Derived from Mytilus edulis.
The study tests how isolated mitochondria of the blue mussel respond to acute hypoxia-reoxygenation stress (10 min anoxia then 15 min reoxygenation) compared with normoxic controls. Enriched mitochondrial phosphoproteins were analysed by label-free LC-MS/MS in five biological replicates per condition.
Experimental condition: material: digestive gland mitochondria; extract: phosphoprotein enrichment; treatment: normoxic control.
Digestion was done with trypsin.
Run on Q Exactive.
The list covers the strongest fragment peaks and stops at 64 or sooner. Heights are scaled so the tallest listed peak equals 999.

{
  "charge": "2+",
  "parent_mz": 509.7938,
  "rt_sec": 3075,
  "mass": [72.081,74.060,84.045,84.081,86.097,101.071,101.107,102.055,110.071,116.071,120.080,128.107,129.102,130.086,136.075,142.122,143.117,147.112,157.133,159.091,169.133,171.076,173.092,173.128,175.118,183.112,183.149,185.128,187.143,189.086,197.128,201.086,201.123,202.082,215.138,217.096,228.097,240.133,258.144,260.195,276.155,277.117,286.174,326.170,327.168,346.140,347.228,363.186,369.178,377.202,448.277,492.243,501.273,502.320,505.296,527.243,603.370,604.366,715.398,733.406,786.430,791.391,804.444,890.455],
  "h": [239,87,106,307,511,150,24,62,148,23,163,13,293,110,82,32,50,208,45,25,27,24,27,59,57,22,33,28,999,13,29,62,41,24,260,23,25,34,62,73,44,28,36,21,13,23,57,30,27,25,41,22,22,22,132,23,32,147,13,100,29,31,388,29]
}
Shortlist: {"TLAEVGTSIK": "secure"}
PTMs: none; Elemental formula: C44H79N11O16; Monoisotopic mass: 1017.5706 Da; Share of listed intensity explained: 79%; Bond coverage: 8 of 9; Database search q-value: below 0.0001; Order not fixed by the main ion series: T1-L2
Assignments: 72.081 = Imm-V, 74.060 = a_1, 84.045 = Imm-E-H2O, 84.081 = Imm-K-NH3, 86.097 = Imm-L/I, 101.107 = Imm-K, 102.055 = Imm-E, 129.102 = y_1-H2O, 130.086 = y_1-NH3, 147.112 = y_1, 157.133 = internal-LA-CO, 171.076 = internal-TS-H2O, 173.092 = internal-AE-CO, 173.128 = internal-SI-CO, 183.112 = internal-SI-H2O, 185.128 = internal-LA, 187.143 = a_2, 189.086 = internal-TS, 197.128 = b_2-H2O, 201.086 = internal-AE, 201.123 = internal-SI, 215.138 = b_2, 240.133 = internal-VGT-H2O, 258.144 = internal-VGT, 260.195 = y_2, 286.174 = b_3, 347.228 = y_3, 448.277 = y_4, 501.273 = parent-NH3^2+, 505.296 = y_5, 604.366 = y_6, 715.398 = y_7-H2O, 733.406 = y_7, 786.430 = y_8-H2O, 804.444 = y_8